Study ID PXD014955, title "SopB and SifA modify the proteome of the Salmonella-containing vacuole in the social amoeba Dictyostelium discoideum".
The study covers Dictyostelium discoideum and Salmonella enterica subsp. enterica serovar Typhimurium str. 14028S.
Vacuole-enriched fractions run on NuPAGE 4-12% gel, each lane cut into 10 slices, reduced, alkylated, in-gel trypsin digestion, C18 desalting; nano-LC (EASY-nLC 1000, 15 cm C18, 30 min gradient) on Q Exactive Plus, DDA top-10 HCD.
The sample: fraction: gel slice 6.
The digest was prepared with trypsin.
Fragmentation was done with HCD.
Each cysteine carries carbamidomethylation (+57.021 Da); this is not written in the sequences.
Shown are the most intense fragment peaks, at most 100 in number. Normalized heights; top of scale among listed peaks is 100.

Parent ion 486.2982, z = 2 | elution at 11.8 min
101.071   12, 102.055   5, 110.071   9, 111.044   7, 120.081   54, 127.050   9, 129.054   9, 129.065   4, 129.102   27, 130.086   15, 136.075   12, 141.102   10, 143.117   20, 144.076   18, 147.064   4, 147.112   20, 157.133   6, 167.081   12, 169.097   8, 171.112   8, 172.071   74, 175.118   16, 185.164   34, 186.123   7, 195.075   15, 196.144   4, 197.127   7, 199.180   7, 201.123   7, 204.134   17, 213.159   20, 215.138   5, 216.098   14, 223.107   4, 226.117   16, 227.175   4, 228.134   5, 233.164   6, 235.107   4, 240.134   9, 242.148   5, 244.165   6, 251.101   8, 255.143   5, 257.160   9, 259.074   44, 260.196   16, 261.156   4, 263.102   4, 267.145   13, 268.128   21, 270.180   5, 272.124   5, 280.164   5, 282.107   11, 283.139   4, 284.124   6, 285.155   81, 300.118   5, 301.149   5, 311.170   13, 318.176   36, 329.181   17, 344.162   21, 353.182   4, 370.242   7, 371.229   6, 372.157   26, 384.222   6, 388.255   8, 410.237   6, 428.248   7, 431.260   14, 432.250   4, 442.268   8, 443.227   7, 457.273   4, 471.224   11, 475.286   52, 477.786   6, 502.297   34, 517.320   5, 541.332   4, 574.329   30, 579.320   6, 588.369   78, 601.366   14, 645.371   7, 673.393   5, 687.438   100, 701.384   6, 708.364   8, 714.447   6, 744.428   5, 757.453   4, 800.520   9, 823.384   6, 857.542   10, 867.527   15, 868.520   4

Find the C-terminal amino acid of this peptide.
It is lysine (K).

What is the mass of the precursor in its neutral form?
Using (m/z − 1.00728) × 2, the mass is 970.582 Da.

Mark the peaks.
147.112 [y1], 260.196 [y2], 388.255 [y3], 475.286 [y4], 588.369 [y5], 687.438 [y6], 800.520 [y7], 857.542 [y8], 172.071 [b2], 285.155 [b3], 384.222 [b4], 129.102 [y1-H2O], 130.086 [y1-NH3], 370.242 [y3-H2O], 371.229 [y3-NH3], 457.273 [y4-H2O], 267.145 [b3-H2O], 268.128 [b3-NH3], 144.076 [a2], 257.160 [a3], 477.786 [parent-NH3++], 270.180 [internal-GLV], 311.170 [internal-LSQ-H2O], 329.181 [internal-LSQ], 428.248 [internal-VLSQ], 101.071 [immonium Q]

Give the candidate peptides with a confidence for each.
1) NGLVLSQLK: confident, 99%